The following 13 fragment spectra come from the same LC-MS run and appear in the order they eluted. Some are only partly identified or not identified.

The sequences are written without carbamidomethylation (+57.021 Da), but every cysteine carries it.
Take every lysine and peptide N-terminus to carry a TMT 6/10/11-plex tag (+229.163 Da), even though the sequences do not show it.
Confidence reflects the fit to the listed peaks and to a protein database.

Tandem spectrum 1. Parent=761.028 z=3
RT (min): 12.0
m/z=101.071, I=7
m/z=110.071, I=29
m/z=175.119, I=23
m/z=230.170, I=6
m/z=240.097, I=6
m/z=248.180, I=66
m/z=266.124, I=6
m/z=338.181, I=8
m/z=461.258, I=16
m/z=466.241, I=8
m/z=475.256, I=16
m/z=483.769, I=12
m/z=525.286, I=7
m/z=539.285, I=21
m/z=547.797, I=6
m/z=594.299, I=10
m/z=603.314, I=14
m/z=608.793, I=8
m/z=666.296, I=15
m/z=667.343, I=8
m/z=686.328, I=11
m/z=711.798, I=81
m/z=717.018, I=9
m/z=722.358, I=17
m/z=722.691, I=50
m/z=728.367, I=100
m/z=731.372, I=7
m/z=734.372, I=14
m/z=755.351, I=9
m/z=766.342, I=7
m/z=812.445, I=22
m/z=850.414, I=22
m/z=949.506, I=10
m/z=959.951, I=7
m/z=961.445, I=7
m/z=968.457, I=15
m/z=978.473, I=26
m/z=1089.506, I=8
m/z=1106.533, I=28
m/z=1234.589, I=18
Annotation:
y1+ +R 175.119
y2+ +Y 338.181
y3+ +Q 466.241
y4+ +Q 594.299
y5+ +Q 722.358
y6+ +Q 850.414
y7+ +Q 978.473
y8+ +Q 1106.533
y9+ +Q 1234.589
y10++ +H 686.328
y7-NH3+ 961.445
y8-NH3+ 1089.506
b6-H3PO4+ 812.445
b7-H3PO4+ 949.506
b7-H3PO4++ 475.256
b8-H3PO4++ 539.285
b9-H3PO4++ 603.314
b10-H3PO4++ 667.343
b11-H3PO4++ 731.372
prec-H3PO4+++ 728.367
prec-NH3+++ 755.351
QH internal 266.124
Imm-Q 101.071
Imm-H 110.071
intact tag 230.170
Ranked matches:
  S(ph)GQSLQHQQQQQQQYR | 0.60
  SGQS(ph)LQHQQQQQQQYR | 0.35
The site of the modification is ambiguous.
From protein: Eukaryotic translation initiation factor 4 gamma 1-like isoform X1 (eif4g1b, A0AC58HE06)
Organism: Danio rerio
Observed mass: 2280.062 Da

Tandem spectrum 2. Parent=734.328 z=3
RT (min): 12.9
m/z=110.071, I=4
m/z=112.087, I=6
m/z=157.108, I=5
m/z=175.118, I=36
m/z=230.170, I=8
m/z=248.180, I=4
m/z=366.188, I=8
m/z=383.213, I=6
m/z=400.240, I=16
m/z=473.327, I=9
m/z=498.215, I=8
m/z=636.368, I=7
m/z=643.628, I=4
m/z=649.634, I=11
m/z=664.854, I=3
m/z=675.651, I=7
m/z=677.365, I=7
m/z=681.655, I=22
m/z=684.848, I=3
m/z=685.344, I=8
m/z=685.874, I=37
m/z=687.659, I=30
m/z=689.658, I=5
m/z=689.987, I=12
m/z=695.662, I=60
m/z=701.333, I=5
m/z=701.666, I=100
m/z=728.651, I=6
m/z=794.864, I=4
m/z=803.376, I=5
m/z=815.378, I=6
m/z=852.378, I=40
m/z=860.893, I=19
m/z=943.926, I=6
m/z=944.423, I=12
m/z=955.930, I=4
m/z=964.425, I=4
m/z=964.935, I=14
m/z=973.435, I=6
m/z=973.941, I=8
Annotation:
y1+ +R 175.118
y3+ +S(ph)R 498.215
b9+ 815.378
b10+ +E 944.423
b15++ 794.864
b16++ +D 852.378
y1-H2O+ 157.108
y3-H3PO4+ 400.240
b18-H3PO4++ 964.935
prec-H3PO4+++ 701.666
prec-NH3+++ 728.651
Imm-R-NH3 112.087
intact tag 230.170
Ranked matches:
  GGGGGGGGEEQSSWRDS(ph)RR | 0.85
Modified residues: phosphorylation on S17
Observed mass: 2199.962 Da
Stretches of unproven order: G1-E9, Q11-R15, S17-R18

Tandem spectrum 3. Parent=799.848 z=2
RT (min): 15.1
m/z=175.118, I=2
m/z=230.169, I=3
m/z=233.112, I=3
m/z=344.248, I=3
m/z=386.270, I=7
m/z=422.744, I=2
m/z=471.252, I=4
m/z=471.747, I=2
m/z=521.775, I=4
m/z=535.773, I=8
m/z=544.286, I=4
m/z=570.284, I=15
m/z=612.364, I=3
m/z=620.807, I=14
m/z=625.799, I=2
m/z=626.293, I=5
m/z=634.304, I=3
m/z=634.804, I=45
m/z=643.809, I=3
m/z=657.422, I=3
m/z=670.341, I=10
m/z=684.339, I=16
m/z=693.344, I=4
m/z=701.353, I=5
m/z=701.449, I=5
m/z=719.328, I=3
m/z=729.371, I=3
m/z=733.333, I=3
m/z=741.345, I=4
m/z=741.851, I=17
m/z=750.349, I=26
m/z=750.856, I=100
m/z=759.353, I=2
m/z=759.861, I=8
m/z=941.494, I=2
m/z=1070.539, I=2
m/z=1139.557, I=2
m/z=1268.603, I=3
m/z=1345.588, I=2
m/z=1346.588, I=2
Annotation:
y2+ +VD 233.112
b1+ +R 386.270
b3+ +PE 612.364
b7+ 941.494
b7++ 471.252
b8+ +E 1070.539
b8++ 535.773
b11++ +S(ph)EV 733.333
b9-H3PO4+ 1139.557
b9-H3PO4++ 570.284
b10-H3PO4+ 1268.603
b10-H3PO4++ 634.804
b11-H3PO4++ 684.339
prec-H3PO4++ 750.856
intact tag 230.169
Ranked matches:
  RPEGASNES(ph)EVD | 0.99
Modified residues: phosphorylation on S9
From protein: Peroxisomal membrane protein PEX14 isoform X1 (pex14, A0ACD6B7Z4)
Organism: Danio rerio
Observed mass: 1597.681 Da
Stretches of unproven order: P2-E3, G4-N7, S9-E10

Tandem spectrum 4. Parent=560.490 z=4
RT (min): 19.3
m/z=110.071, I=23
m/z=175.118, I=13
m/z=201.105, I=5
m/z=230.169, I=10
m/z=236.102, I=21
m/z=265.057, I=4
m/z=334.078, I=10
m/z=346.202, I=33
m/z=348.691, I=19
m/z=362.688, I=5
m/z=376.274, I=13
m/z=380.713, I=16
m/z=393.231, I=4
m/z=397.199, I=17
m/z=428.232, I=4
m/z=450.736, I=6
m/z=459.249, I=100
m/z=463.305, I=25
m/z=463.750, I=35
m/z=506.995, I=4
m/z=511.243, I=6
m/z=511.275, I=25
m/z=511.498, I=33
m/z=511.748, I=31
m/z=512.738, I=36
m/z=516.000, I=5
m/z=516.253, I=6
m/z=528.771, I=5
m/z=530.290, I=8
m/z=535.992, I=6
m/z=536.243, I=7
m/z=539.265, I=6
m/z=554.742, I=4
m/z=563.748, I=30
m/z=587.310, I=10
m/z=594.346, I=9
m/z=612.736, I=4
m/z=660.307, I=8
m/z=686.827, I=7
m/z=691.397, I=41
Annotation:
y1+ +R 175.118
b1+ +Y 393.231
b2+ +H 530.290
b3+ +G 587.310
b4++ +H 362.688
b8++ 612.736
y8-H3PO4++ 459.249
b5-H3PO4++ 397.199
b8-H3PO4++ 563.748
prec-H3PO4++++ 535.992
Imm-H 110.071
intact tag 230.169
prec-H3PO4++++ isotope 536.243
Ranked matches:
  YHGHS(ph)MSDPGVS(ph)YRTR | 0.50
  YHGHS(ph)MSDPGVSYRT(ph)R | 0.30
The site of the modification is ambiguous.
Observed mass: 2237.931 Da

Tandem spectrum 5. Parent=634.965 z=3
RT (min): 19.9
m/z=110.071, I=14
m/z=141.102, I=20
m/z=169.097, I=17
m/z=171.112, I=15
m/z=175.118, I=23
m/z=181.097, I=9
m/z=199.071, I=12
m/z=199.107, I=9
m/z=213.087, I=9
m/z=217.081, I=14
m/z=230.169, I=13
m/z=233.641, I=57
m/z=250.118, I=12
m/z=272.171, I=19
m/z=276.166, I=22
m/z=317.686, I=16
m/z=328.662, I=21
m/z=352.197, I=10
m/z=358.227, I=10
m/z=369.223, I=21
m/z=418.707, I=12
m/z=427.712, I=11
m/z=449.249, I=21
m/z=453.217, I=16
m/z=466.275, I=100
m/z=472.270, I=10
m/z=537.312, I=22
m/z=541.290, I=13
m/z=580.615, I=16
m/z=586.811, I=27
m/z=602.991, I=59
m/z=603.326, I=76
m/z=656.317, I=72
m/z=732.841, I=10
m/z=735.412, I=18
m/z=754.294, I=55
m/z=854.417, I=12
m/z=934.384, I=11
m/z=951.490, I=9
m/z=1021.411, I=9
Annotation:
y1+ +R 175.118
y2+ +P 272.171
y3+ +P 369.223
y4+ +P 466.275
y4++ 233.641
y5+ +A 537.312
y6++ +P 317.686
y7+ +T 735.412
y9+ +SE 951.490
b1+ +Q 358.227
b2+ +N 472.270
b4+ +S(ph)D 754.294
y3-NH3+ 352.197
y4-NH3+ 449.249
b3-H3PO4+ 541.290
b4-H3PO4+ 656.317
b6-H3PO4+ 854.417
b6-H2O+ 934.384
b7-H2O+ 1021.411
PA-CO internal 141.102
PA internal 169.097
PT-CO internal 171.112
PT-H2O internal 181.097
SE-H2O internal 199.071
PT internal 199.107
DP internal 213.087
SE internal 217.081
intact tag 230.169
Ranked matches:
  QNS(ph)DPTSETPAPPPR | 0.99
Modified residues: phosphorylation on S3
From protein: non-specific serine/threonine protein kinase (tnikb, A0A8M2BA19)
Organism: Danio rerio
Observed mass: 1901.873 Da
Stretches of unproven order: S3-D4, P5-T6, S7-E8

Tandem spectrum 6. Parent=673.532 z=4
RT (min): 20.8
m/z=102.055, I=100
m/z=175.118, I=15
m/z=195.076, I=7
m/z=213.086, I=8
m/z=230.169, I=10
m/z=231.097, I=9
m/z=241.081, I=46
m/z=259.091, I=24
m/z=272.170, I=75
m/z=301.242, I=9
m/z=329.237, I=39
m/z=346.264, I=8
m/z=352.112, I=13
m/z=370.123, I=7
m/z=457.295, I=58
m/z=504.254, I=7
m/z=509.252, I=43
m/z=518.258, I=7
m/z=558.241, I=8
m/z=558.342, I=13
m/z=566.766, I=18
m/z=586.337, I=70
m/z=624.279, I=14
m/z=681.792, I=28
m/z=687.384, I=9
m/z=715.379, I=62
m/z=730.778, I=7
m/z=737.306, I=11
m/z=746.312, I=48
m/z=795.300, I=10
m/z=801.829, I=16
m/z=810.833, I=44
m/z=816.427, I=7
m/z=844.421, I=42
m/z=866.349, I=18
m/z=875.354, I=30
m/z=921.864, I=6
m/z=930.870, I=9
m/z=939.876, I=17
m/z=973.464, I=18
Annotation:
y1+ +R 175.118
y2+ +P 272.170
y8++ 558.241
y11++ +DDD 730.778
y12++ +E 795.300
b1+ +V 329.237
b2+ +Q 457.295
b3+ +E 586.337
b4+ +E 715.379
b5+ +E 844.421
b6+ +E 973.464
y4-H3PO4+ 504.254
y8-H3PO4++ 509.252
y9-H3PO4++ 566.766
y10-H3PO4++ 624.279
y11-H3PO4++ 681.792
y12-H3PO4++ 746.312
y13-H3PO4++ 810.833
y14-H3PO4++ 875.354
a1+ 301.242
a3+ 558.342
a4+ 687.384
a5+ 816.427
EE-CO internal 231.097
EE-H2O internal 241.081
EE internal 259.091
Imm-E 102.055
intact tag 230.169
Ranked matches:
  VQEEEEEEDDDYRGHYS(ph)PR | 0.99
Modified residues: phosphorylation on S17
From protein: Regulation of nuclear pre-mRNA domain-containing protein 1B isoform X1 (rprd1b, A0A8M2B9C1)
Organism: Danio rerio
Observed mass: 2690.099 Da
Stretches of unproven order: Y12-S17

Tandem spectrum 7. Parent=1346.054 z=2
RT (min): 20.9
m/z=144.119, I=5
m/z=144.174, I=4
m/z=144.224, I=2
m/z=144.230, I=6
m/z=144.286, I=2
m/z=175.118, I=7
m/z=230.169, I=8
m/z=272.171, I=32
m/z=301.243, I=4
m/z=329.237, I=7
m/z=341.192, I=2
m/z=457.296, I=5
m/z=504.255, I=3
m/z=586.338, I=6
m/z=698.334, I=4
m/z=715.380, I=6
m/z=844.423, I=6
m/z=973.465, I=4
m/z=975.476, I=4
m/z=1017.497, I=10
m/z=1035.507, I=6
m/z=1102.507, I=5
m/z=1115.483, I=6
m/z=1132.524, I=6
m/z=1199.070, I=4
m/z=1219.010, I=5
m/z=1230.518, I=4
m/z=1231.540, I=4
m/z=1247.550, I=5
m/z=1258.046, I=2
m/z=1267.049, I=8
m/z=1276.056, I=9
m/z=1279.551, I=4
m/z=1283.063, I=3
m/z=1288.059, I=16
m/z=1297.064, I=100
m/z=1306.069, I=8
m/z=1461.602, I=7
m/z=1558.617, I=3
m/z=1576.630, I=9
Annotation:
y1+ +R 175.118
y2+ +P 272.171
y8+ 1115.483
b1+ +V 329.237
b2+ +Q 457.296
b3+ +E 586.338
b4+ +E 715.380
b5+ +E 844.423
b6+ +E 973.465
b7+ +E 1102.507
b8+ +E 1231.540
b10+ +DD 1461.602
b11+ +D 1576.630
y3-H3PO4+ 341.192
y4-H3PO4+ 504.255
y6-H3PO4+ 698.334
y8-H3PO4+ 1017.497
y9-H3PO4+ 1132.524
y10-H3PO4+ 1247.550
b11-H2O+ 1558.617
a1+ 301.243
prec-H3PO4++ 1297.064
intact tag 230.169
Ranked matches:
  VQEEEEEEDDDYRGHYS(ph)PR | 0.99
Modified residues: phosphorylation on S17
From protein: Regulation of nuclear pre-mRNA domain-containing protein 1B isoform X1 (rprd1b, A0A8M2B9C1)
Organism: Danio rerio
Observed mass: 2690.093 Da
Stretches of unproven order: Y12-S17

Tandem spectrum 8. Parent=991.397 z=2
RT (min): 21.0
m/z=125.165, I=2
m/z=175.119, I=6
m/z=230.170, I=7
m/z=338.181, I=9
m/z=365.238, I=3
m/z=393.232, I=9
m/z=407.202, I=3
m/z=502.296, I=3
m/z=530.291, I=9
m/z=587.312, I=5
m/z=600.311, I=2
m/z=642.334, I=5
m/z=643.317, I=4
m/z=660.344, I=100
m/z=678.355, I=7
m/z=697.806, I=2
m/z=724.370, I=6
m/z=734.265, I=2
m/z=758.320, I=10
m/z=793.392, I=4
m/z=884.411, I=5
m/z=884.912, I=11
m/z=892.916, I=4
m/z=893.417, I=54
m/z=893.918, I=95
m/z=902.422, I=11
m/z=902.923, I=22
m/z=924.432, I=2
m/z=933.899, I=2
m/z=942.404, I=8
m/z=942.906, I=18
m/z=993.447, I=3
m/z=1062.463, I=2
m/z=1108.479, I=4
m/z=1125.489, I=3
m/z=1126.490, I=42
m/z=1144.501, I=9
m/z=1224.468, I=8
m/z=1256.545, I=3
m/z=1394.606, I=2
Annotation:
y1+ +R 175.119
y2+ +Y 338.181
y6+ 758.320
b1+ +Y 393.232
b2+ +H 530.291
b3+ +G 587.312
b4+ +H 724.370
b8+ 1224.468
y3-H3PO4+ 407.202
y6-H3PO4+ 660.344
y9-H3PO4+ 993.447
b5-H3PO4+ 793.392
b6-H3PO4+ 924.432
b8-H3PO4+ 1126.490
a1+ 365.238
a2+ 502.296
prec-H3PO4++ 942.404
intact tag 230.170
prec-H3PO4++ isotope 942.906
Ranked matches:
  YHGHS(ph)MSDPGVS(ph)YR | 0.98
Modified residues: phosphorylation on S5 and phosphorylation on S12
Observed mass: 1980.779 Da
Stretches of unproven order: S5-D8, P9-S12

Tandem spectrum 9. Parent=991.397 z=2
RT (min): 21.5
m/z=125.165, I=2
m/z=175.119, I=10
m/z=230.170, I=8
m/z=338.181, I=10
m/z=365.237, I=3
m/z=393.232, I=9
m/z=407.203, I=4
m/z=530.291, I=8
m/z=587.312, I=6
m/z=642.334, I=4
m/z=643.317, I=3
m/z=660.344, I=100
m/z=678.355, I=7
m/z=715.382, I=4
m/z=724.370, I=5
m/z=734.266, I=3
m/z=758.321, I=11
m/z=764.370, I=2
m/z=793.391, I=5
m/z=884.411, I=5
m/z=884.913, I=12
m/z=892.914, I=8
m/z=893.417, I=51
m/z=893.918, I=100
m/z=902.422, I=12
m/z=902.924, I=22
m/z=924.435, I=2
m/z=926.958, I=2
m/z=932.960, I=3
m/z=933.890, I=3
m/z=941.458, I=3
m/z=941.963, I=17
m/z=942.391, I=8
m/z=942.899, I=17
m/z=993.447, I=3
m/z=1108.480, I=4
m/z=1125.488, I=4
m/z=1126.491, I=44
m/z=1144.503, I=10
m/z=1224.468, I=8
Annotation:
y1+ +R 175.119
y2+ +Y 338.181
y6+ 758.321
b1+ +Y 393.232
b2+ +H 530.291
b3+ +G 587.312
b4+ +H 724.370
b8+ 1224.468
y3-H3PO4+ 407.203
y6-H3PO4+ 660.344
y9-H3PO4+ 993.447
b5-H3PO4+ 793.391
b6-H3PO4+ 924.435
b8-H3PO4+ 1126.491
a1+ 365.237
intact tag 230.170
Ranked matches:
  YHGHS(ph)MSDPGVS(ph)YR | 0.98
Modified residues: phosphorylation on S5 and phosphorylation on S12
Observed mass: 1980.779 Da
Stretches of unproven order: S5-D8, P9-S12

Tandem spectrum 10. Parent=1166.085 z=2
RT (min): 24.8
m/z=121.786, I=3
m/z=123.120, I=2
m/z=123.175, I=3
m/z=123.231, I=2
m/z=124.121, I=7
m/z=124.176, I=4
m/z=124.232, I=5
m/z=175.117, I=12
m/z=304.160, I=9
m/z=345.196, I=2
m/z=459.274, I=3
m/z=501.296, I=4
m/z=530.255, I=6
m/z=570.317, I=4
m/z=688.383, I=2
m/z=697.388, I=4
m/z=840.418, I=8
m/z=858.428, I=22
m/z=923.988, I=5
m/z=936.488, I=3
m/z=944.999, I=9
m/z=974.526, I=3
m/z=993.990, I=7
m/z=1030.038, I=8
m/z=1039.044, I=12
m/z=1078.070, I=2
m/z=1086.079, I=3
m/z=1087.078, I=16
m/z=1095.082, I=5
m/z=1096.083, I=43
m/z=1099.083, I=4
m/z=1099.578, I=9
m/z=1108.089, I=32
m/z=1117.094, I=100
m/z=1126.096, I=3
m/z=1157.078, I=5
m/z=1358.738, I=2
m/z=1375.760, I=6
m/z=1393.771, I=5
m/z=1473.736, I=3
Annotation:
y1+ +R 175.117
y2+ +E 304.160
y4+ +PE 530.255
y7+ +NLT 858.428
y16++ 993.990
b1+ +D 345.196
b2+ +R 501.296
b10+ 1473.736
y7-H2O+ 840.418
y16-H3PO4++ 944.999
b3-H3PO4+ 570.317
b10-H3PO4+ 1375.760
b10-H3PO4++ 688.383
b16-H3PO4++ 1030.038
prec-H3PO4++ 1117.094
prec-H2O++ 1157.078
Ranked matches:
  DRS(ph)PVRQPIDNLTPEER | 0.98
Modified residues: phosphorylation on S3
From protein: RNA-binding motif protein 39a (rbm39a, Q803H1)
Organism: Danio rerio
Observed mass: 2330.155 Da
Stretches of unproven order: S3-D10, N11-T13, P14-E15

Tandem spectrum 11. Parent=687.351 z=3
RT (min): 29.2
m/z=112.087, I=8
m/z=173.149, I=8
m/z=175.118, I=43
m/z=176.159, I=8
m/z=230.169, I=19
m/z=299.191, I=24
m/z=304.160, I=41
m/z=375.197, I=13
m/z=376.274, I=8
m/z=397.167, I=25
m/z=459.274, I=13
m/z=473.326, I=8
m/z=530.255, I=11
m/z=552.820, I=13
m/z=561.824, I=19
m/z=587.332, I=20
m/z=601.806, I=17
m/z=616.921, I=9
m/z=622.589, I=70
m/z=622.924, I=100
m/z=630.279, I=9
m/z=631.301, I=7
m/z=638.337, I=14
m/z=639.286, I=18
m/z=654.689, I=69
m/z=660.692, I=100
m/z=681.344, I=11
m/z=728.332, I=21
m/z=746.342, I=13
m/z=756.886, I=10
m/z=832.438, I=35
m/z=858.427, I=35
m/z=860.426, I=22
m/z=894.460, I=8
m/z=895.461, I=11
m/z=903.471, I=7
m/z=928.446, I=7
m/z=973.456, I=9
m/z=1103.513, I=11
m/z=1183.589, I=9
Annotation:
y1+ +R 175.118
y2+ +E 304.160
y4+ +PE 530.255
y5+ +T 631.301
y7+ +NL 858.427
y8+ +D 973.456
y10+ +PI 1183.589
y14++ 832.438
b1+ +S(ph) 397.167
b4++ +PVR 375.197
b8++ 601.806
b5-NH3+ 860.426
b8-H3PO4++ 552.820
b11-H2O++ 756.886
prec-H3PO4+++ 654.689
prec-H2O+++ 681.344
Imm-R-NH3 112.087
intact tag 230.169
Ranked matches:
  S(ph)PVRQPIDNLTPEER | 0.99
Modified residues: phosphorylation on S1
From protein: RNA-binding motif protein 39a (rbm39a, Q803H1)
Organism: Danio rerio
Observed mass: 2059.031 Da
Stretches of unproven order: P2-R4, P6-I7, N9-L10, P12-E13

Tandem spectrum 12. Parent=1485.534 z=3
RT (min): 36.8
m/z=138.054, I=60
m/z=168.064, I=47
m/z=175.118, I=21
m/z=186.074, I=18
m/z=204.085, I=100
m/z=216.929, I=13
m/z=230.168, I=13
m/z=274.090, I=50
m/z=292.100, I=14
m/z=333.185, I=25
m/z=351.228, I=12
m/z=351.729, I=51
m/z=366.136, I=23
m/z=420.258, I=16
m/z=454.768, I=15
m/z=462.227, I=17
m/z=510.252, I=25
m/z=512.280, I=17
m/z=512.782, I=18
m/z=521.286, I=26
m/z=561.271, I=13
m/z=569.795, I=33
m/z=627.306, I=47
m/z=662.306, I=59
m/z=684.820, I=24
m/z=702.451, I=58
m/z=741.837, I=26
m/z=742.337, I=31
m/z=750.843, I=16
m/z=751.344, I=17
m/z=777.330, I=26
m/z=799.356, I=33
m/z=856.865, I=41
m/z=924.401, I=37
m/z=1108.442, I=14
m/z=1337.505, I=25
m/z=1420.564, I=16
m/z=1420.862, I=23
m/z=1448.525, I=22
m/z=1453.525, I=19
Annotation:
y1+ +R 175.118
y3+ +AS 333.185
y4+ +E 462.227
y6+ +AE 662.306
y7+ +D 777.330
y8+ +F 924.401
b2+ +KD 702.451
b2++ 351.729
b3++ +H 420.258
b5++ +S(ph)D 561.271
y10-H3PO4+ 1108.442
y13-H3PO4+ 1337.505
b4-H3PO4++ 454.768
b5-H3PO4++ 512.280
b6-H3PO4++ 569.795
b7-H3PO4++ 627.306
b9-H3PO4++ 741.837
intact tag 230.168
b5-H3PO4++ isotope 512.782
b9-H3PO4++ isotope 742.337
Ranked matches:
  KDHS(ph)DDDNDNDYGEDEEEEDDGGDS(ph)DFDAEEASR | 0.90
Modified residues: phosphorylation on S4 and phosphorylation on S25
From protein: Nuclear ubiquitous casein and cyclin-dependent kinase substrate 1b (nucks1b, A6H8R5)
Organism: Danio rerio
Observed mass: 4453.580 Da
Stretches of unproven order: K1-D2, S4-D5, D6-D26, A29-E30, A32-S33

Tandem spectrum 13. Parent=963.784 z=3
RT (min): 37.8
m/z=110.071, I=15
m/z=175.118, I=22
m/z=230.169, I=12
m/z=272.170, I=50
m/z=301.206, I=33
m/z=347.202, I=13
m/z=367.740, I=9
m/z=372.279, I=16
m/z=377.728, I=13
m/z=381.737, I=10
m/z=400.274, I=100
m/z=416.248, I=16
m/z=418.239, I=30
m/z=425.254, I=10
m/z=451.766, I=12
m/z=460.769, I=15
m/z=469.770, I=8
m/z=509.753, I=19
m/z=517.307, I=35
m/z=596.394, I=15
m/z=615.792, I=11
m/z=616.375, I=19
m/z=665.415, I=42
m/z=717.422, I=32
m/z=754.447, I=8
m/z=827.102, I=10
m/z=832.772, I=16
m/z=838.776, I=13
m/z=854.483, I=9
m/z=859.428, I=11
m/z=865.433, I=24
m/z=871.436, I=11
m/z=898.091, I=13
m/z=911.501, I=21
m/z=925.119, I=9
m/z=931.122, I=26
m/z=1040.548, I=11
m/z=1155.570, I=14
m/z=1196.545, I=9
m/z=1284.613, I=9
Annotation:
y1+ +R 175.118
y3+ +TA 347.202
y4+ +A 418.239
y5+ +V 517.307
y6+ +V 616.375
y7+ +T 717.422
y8+ +H 854.483
y9+ +G 911.501
y10+ +E 1040.548
y11+ +D 1155.570
y12+ +E 1284.613
b1+ +A 301.206
b2+ +V 400.274
b4+ +PV 596.394
y23-H3PO4++ 1196.545
b5-H3PO4+ 665.415
a2+ 372.279
prec-H3PO4+++ 931.122
Imm-H 110.071
intact tag 230.169
Ranked matches:
  AVPVS(ph)PSALDDDEEDEGHTVVATAR | 0.98
Modified residues: phosphorylation on S5
From protein: Tight junction protein 1 isoform X1 (tjp1b, A0AC58IYV1)
Organism: Danio rerio
Observed mass: 2888.330 Da
Stretches of unproven order: P3-V4, S5-E13, T23-A24

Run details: Sample source (organism): Danio rerio. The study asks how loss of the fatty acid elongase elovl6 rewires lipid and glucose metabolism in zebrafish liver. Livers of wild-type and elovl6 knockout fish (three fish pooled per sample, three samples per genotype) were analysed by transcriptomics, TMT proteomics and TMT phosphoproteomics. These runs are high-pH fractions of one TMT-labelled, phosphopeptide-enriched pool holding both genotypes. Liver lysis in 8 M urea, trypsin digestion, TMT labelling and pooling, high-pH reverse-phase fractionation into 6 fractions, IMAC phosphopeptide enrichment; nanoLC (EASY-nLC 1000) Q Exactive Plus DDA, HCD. Sample conditions: material: liver; extract: IMAC phosphopeptide enrichment; tmt mix: wild type and elovl6 knockout livers. The proteins were cleaved with trypsin. Spectra were acquired by HCD fragmentation; the instrument was Q Exactive Plus.